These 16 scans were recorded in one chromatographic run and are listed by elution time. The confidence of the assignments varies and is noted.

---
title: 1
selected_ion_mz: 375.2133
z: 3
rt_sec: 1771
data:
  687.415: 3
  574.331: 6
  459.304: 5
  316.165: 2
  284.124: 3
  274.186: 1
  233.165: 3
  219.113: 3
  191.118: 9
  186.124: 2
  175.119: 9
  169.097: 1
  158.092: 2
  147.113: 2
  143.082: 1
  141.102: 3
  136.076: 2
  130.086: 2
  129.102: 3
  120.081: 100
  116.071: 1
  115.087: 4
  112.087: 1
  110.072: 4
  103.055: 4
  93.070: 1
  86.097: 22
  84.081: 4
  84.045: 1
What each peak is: 86.10 L/I immonium, 112.09 R-NH3 immonium, 115.09 AA-CO internal, 120.08 F immonium, 143.08 AA internal, 158.09 y1-NH3, 175.12 y1, 191.12 a2, 219.11 b2, 274.19 y2, 459.30 y3, 574.33 y4, 687.42 y5
ID: FAAFIDK[Carbamidomethyl]VR
Confidence in the match: 0.75
Close rivals: none
Measured neutral mass: 1122.618 Da

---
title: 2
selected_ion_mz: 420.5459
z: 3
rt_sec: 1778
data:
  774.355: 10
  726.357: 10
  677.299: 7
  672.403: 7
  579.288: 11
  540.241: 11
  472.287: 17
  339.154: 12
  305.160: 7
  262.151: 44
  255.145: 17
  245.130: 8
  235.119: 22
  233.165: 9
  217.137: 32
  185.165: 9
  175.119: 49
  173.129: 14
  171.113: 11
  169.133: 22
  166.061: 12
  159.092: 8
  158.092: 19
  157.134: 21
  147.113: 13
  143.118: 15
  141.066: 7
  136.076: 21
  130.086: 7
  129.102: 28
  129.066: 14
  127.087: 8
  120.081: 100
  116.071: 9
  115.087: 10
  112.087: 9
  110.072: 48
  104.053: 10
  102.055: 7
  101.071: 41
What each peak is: 101.07 a2, 104.05 M immonium, 110.07 H immonium, 112.09 R-NH3 immonium, 129.07 b2, 136.08 Y immonium, 158.09 y1-NH3, 175.12 y1, 262.15 y2, 339.15 y5(2+), 540.24 y4, 677.30 y5, 774.36 y6
ID: GALMLPHYN[Deamidated]SR
Confidence in the match: 0.99
Close rivals: none
Theoretical neutral mass: 1258.6128 Da
Error: +2.4 ppm
Measured neutral mass: 1258.616 Da

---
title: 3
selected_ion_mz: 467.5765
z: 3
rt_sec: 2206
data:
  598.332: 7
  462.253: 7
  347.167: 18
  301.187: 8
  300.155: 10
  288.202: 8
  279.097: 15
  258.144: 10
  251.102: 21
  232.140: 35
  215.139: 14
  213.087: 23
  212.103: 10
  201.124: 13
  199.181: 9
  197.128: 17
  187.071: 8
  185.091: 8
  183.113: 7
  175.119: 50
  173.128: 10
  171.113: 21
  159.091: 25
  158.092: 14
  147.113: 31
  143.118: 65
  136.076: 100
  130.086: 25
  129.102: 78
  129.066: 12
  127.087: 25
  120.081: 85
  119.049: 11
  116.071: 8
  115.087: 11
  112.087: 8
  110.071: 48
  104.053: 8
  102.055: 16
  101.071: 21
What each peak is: none
ID: unidentified
Measured neutral mass: 1399.708 Da

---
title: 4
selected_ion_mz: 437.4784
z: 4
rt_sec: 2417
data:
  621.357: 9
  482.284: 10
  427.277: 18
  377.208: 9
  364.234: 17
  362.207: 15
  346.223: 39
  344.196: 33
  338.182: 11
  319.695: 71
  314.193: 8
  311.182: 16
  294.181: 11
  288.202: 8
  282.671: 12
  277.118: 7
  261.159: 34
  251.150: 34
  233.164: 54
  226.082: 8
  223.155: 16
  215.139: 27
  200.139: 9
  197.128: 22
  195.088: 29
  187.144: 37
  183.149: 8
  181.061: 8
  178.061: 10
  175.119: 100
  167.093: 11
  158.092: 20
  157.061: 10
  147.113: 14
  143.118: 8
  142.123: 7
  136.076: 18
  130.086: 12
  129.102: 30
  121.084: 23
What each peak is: 158.09 y1-NH3, 167.09 GH-CO internal, 175.12 y1, 187.14 LT-CO internal, 195.09 GH internal, 197.13 LT-H2O internal, 215.14 LT internal, 223.16 HI-CO internal, 233.16 a2, 251.15 HI internal, 261.16 b2, 277.12 FE internal, 282.67 y4-NH3(2+), 311.18 y5-NH3(2+), 314.19 y2-NH3, 319.70 y5(2+), 344.20 b3-H2O, 362.21 b3, 377.21 y6(2+), 427.28 y3-NH3, 621.36 y5-NH3
ID: FLTLFENEN[Deamidated]GHIRR
Confidence in the match: 0.80
Close rivals: none
Measured neutral mass: 1745.884 Da

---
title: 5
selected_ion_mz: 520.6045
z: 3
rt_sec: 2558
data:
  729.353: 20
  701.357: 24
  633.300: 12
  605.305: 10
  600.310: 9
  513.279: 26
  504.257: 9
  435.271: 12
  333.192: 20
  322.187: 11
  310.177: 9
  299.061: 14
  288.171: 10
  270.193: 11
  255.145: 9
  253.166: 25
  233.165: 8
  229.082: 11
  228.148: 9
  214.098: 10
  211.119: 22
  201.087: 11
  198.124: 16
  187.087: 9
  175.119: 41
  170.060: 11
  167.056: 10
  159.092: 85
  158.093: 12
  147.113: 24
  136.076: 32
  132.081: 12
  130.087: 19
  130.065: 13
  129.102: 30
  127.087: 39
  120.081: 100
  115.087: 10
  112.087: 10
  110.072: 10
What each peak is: 112.09 R-NH3 immonium, 127.09 b2-NH3(2+), 129.10 y1-H2O, 130.09 y1-NH3, 147.11 y1, 159.09 W immonium, 253.17 b2-NH3, 270.19 b2, 333.19 y2, 513.28 b4, 600.31 b5, 605.31 b10-H2O(2+), 701.36 a6, 729.35 b6
ID: LRQDSELQAWWK
Confidence in the match: 0.85
Close rivals: none
Theoretical neutral mass: 1558.7892 Da
Error: +1.6 ppm
Measured neutral mass: 1558.792 Da

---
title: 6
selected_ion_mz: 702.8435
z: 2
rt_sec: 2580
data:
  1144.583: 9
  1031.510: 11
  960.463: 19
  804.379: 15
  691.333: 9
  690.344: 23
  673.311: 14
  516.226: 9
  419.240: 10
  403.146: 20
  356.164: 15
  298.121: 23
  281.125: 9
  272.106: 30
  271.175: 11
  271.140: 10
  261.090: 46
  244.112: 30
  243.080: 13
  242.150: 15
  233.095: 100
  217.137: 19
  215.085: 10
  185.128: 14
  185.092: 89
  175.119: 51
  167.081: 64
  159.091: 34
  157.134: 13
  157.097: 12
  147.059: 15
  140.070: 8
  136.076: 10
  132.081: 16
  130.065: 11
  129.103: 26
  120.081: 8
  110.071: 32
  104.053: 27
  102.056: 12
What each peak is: 102.06 a1, 104.05 M immonium, 129.10 GV-CO internal, 157.10 GV internal, 157.13 LA-CO internal, 175.12 y1, 185.13 LA internal, 233.10 a2, 242.15 LAG internal, 243.08 b2-H2O, 244.11 PC[Propionamide]-CO internal, 261.09 b2, 271.14 GVN internal, 271.18 y2-NH3, 272.11 PC[Propionamide] internal, 356.16 b3-H2O, 403.15 PC[Propionamide]M internal, 419.24 y3, 516.23 PC[Propionamide]MI internal, 673.31 y5-NH3, 690.34 y5, 804.38 y6, 960.46 y8, 1031.51 y9, 1144.58 y10
ID: EMLAGVNPC[Propionamide]MIR
Confidence in the match: 0.75
Close rivals: none
Measured neutral mass: 1403.672 Da

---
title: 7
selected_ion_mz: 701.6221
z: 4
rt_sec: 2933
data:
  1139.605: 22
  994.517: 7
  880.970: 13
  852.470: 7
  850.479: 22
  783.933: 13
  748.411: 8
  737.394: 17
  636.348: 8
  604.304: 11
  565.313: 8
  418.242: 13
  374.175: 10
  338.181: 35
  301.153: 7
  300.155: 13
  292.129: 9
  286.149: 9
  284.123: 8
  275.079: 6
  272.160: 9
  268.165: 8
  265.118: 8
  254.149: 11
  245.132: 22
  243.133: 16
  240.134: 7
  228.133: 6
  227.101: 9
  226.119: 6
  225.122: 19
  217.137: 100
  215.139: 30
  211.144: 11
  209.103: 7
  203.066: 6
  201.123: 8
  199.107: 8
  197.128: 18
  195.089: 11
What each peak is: 217.14 a2, 245.13 b2, 254.15 GIT-H2O internal, 272.16 GIT internal, 284.12 GPE internal, 300.16 ELG internal, 374.18 b3, 418.24 y4, 604.30 y6, 748.41 y14(2+), 783.93 y15(2+), 852.47 y16(2+), 880.97 y17(2+), 1139.61 y11
ID: MIELGITGPEGHALSRPPVLEGEATAR at M+2
Confidence in the match: 0.90
Close rivals: none
Theoretical neutral mass: 2800.4542 Da
Measured neutral mass: 2802.459 Da (M+2 peak)

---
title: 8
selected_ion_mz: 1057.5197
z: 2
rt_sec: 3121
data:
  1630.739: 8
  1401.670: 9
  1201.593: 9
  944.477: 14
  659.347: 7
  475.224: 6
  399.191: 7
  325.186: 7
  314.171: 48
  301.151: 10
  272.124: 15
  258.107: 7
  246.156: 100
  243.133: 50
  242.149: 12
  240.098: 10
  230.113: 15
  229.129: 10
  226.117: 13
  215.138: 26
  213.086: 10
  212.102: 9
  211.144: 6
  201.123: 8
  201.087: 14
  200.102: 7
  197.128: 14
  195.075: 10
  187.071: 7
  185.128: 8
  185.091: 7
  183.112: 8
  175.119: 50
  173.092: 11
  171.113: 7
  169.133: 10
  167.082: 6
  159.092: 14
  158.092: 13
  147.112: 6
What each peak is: 158.09 y1-NH3, 171.11 AV internal, 173.09 EA-CO internal, 175.12 y1, 183.11 VT-H2O internal, 185.13 AL internal, 187.07 Q[Deamidated]G internal, 200.10 QA internal, 201.09 EA internal, 201.12 VT internal, 212.10 TQ-H2O internal, 215.14 a2, 229.13 y2-NH3, 230.11 TQ internal, 240.10 EQ-H2O internal, 242.15 AAV internal, 243.13 b2, 246.16 y2, 258.11 EQ internal, 272.12 EAA internal, 301.15 TQA internal, 314.17 b3, 475.22 y4, 659.35 y6, 944.48 y9, 1201.59 y11, 1401.67 y13
ID: LEAAVTQAEQQ[Deamidated]GEVALNDAR
Confidence in the match: 0.50
Close rivals: LEAAVTQAEQ[Deamidated]QGEVALNDAR 0.45
The site of the modification is ambiguous.
Measured neutral mass: 2113.025 Da

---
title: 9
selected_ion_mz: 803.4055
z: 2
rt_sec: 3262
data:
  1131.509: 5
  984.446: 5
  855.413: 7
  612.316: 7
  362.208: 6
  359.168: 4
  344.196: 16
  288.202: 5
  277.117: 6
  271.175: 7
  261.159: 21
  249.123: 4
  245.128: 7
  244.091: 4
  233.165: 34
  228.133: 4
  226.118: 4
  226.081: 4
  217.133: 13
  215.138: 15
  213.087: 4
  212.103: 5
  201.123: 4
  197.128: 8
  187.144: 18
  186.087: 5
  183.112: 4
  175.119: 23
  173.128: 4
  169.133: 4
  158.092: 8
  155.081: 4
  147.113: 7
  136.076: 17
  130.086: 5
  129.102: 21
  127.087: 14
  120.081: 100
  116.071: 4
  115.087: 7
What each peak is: 120.08 F immonium, 158.09 y1-NH3, 175.12 y1, 187.14 LT-CO internal, 197.13 LT-H2O internal, 215.14 LT internal, 226.08 EN-H2O internal, 233.17 a2, 244.09 EN internal, 249.12 FE-CO internal, 261.16 b2, 271.18 y2-NH3, 277.12 FE internal, 288.20 y2, 344.20 b3-H2O, 362.21 b3, 612.32 y5, 855.41 y7, 984.45 y8, 1131.51 y9
ID: FLTLFENENGH[Oxidation]IR
Confidence in the match: 0.70
Close rivals: none
Measured neutral mass: 1604.796 Da

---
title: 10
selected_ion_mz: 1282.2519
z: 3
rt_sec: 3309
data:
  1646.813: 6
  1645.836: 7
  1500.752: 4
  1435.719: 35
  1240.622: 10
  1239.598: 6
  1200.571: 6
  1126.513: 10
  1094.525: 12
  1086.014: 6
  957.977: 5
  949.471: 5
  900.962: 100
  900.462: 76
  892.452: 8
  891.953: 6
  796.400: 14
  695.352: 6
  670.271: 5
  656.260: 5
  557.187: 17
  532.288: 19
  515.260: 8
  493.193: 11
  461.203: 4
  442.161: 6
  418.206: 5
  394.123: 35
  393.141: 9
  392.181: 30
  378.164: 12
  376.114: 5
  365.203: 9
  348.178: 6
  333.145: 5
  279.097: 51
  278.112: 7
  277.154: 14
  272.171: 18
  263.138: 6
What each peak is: 263.14 VY internal, 272.17 y2, 277.15 b2, 278.11 YN internal, 279.10 YD internal, 348.18 y5(2+), 365.20 HAR internal, 378.16 YDV internal, 392.18 b3, 393.14 YND internal, 394.12 DYD internal, 418.21 y3-NH3, 442.16 YDY internal, 493.19 DYDV internal, 515.26 y4-NH3, 532.29 y4, 557.19 YDYD internal, 670.27 b5, 695.35 y5, 796.40 y6, 891.95 y16-NH3(2+), 892.45 y16-NH3(2+) M+1, 900.46 y16(2+), 900.96 y16(2+) M+1, 949.47 y17-NH3(2+), 957.98 y17(2+), 1086.01 y20-NH3(2+), 1094.53 y20(2+), 1126.51 y10, 1200.57 y22(2+), 1239.60 y11, 1435.72 y13, 1645.84 y15-NH3
ID: IYDYDVYNDLGNPDSGEN[Deamidated]HARPVLGGSETYPYPR
Confidence in the match: 0.90
Close rivals: none
Theoretical neutral mass: 3843.7289 Da
Error: +1.3 ppm
Measured neutral mass: 3843.734 Da

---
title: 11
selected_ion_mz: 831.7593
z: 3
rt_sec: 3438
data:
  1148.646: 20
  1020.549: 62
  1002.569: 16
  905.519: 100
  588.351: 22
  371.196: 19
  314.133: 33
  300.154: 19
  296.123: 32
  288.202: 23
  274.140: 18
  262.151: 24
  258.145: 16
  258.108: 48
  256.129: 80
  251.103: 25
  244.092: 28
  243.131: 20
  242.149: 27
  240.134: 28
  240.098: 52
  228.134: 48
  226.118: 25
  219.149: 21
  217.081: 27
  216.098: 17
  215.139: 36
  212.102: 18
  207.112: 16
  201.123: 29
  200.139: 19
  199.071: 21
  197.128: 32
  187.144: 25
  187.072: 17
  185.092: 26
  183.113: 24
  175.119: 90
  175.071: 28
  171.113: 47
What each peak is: 175.07 b2, 175.12 y1, 228.13 VAG internal, 240.13 SVA-H2O internal, 242.15 AGL internal, 256.13 b3-H2O, 258.15 SVA internal, 262.15 y2, 274.14 b3, 300.15 GLE internal, 588.35 y5, 905.52 y8, 1020.55 y9, 1148.65 y10
ID: SSVAGLEQISENEKN[Deamidated]GFINLVSR at M+1
Confidence in the match: 0.80
Close rivals: none
Measured neutral mass: 2492.256 Da (M+1 peak)

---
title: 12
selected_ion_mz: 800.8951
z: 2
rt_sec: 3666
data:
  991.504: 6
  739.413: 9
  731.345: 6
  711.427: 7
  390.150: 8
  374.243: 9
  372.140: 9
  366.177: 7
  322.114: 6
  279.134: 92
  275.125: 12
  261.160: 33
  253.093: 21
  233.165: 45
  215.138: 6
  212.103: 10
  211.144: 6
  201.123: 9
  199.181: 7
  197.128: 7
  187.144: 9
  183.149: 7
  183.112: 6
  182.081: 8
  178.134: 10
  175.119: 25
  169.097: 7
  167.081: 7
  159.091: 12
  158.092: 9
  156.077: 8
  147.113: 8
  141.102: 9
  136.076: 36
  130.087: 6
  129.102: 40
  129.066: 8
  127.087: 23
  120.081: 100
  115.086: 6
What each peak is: 120.08 F immonium, 136.08 Y immonium, 182.08 y1, 183.11 SI-H2O internal, 201.12 SI internal, 233.17 a2, 253.09 DH internal, 261.16 b2, 275.13 HH internal, 279.13 y2, 366.18 LDH internal, 374.24 b3, 390.15 DHH internal, 739.41 b6, 991.50 b8
ID: LFLLDHHDSIMPY
Confidence in the match: 0.90
Close rivals: LFILDHHDSLMPY 0.10
Mass alone cannot separate the I and L versions.
Theoretical neutral mass: 1599.7755 Da
Error: +0.1 ppm
Measured neutral mass: 1599.776 Da

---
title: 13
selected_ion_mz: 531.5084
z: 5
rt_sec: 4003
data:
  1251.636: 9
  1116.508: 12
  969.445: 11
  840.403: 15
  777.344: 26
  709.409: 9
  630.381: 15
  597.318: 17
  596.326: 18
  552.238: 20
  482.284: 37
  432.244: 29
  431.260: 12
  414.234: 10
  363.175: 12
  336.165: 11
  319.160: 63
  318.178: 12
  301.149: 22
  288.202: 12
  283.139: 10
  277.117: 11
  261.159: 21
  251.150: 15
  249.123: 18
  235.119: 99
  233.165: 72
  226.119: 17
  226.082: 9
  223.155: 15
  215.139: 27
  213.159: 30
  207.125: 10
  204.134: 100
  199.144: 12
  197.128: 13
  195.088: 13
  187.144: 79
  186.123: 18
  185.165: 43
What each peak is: 186.12 y2-H2O, 204.13 y2, 301.15 y3-H2O, 319.16 y3, 336.17 PHT internal, 363.18 PQH internal, 414.23 y4-H2O, 432.24 y4, 630.38 y6
ID: AKPHTIFLPQHIDADLILVVLN[Deamidated]GK
Confidence in the match: 0.50
Close rivals: none
Measured neutral mass: 2652.506 Da

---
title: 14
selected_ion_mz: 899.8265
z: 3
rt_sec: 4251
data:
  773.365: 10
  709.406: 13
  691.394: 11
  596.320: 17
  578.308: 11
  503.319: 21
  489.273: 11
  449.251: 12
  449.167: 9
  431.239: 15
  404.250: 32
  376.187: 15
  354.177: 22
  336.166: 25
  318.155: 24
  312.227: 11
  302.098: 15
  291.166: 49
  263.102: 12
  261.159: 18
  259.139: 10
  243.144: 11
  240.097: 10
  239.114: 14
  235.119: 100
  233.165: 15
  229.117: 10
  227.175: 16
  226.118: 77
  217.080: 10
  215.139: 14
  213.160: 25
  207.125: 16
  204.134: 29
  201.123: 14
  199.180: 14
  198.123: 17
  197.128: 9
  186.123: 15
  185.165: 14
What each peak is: 186.12 y2-H2O, 204.13 y2, 259.14 b2, 291.17 y3, 404.25 y4, 503.32 y5
ID: SK[Carbamyl]PHTIFLPQQTDADFILVVLSGK
Confidence in the match: 0.20
Close rivals: [Carbamyl]-SKPHTIFLPQQTDADFILVVLSGK 0.10
The site of the modification is ambiguous.
Measured neutral mass: 2696.458 Da

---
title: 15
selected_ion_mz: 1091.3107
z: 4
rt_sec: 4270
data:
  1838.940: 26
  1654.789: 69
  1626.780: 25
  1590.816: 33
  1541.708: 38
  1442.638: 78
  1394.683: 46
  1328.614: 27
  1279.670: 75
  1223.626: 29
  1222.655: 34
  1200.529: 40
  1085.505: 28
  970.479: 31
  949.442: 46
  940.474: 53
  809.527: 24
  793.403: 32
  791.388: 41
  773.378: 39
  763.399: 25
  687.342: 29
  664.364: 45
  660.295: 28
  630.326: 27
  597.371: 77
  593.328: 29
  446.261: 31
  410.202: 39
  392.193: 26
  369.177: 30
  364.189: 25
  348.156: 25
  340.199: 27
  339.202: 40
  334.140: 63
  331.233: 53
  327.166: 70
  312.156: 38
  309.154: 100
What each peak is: 312.16 PVN[Deamidated] internal, 327.17 PAGT internal, 331.23 y3, 334.14 AFD internal, 339.20 b4, 340.20 GPGK internal, 348.16 FEA internal, 364.19 SYL internal, 369.18 PVN[Deamidated]G internal, 446.26 y4, 593.33 y5, 630.33 PGKFEA internal, 664.36 y6, 763.40 a8, 773.38 b8-H2O, 791.39 b8, 793.40 y7, 940.47 y8, 1222.66 y11, 1279.67 y12, 1394.68 y13, 1590.82 y15
ID: LPAGTTSYLVNQDDEEDLRLVDLVIPVN[Deamidated]GPGKFEAFDLAK at M+2
Confidence in the match: 0.90
Close rivals: none
Theoretical neutral mass: 4359.2162 Da
Measured neutral mass: 4361.214 Da (M+2 peak)

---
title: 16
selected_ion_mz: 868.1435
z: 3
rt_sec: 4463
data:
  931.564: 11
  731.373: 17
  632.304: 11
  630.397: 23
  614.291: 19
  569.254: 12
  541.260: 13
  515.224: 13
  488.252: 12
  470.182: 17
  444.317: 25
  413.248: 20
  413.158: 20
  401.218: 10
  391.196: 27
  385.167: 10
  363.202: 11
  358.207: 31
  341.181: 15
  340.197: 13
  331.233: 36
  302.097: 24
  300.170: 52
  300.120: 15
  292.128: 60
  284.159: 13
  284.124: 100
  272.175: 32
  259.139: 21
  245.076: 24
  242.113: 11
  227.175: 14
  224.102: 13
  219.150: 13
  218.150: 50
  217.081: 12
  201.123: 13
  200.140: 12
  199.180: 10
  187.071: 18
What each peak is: 200.14 y2-H2O, 201.12 y2-NH3, 218.15 y2, 284.12 PAD internal, 292.13 b3, 302.10 DEG internal, 331.23 y3, 340.20 VSK[Carbamyl]-H2O internal, 358.21 VSK[Carbamyl] internal, 363.20 a4, 391.20 b4, 401.22 TIW internal, 444.32 y4, 488.25 STIW internal, 569.25 PADEGV internal, 630.40 y5, 632.30 b6-NH3, 731.37 b7-NH3, 931.56 y8
ID: SGFVSK[Carbamyl]VILPADEGVESTIWLLAK
Confidence in the match: 0.40
Close rivals: none
Measured neutral mass: 2601.409 Da

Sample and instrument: The digest was prepared with trypsin. Precursors were fragmented using HCD.